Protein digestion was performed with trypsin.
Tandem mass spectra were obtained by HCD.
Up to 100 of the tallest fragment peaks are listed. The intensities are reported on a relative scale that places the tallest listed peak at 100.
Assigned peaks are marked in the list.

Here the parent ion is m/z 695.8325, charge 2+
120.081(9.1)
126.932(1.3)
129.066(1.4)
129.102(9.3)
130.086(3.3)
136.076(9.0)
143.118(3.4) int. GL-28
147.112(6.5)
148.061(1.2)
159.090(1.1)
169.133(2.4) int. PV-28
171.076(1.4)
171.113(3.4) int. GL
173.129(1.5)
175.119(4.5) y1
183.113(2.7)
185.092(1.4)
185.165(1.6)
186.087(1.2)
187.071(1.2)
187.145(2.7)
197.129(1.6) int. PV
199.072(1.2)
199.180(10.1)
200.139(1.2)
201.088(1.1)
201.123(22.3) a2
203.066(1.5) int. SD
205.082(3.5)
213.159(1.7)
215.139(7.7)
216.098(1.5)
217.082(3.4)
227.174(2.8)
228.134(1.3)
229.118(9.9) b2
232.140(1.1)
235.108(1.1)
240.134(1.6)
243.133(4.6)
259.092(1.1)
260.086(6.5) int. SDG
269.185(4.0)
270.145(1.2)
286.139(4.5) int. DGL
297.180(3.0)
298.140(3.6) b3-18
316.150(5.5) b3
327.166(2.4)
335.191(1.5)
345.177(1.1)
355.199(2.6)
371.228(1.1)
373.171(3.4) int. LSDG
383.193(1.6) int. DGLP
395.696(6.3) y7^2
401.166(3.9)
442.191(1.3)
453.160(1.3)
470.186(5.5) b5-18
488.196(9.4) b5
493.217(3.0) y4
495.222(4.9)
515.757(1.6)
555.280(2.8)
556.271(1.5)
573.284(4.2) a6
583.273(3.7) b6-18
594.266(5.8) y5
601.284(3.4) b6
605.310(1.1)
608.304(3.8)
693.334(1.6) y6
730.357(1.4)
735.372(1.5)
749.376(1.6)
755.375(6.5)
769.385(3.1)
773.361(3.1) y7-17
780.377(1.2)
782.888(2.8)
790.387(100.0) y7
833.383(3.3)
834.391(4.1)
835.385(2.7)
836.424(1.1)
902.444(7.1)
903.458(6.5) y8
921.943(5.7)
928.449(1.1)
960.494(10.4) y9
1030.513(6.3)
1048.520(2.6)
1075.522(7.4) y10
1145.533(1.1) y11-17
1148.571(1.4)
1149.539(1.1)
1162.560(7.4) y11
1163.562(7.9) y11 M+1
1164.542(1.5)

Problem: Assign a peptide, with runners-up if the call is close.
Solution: DLSDGLPVTC[+57.0215]ASR
Conf.: 99%

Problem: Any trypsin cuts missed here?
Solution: No, none.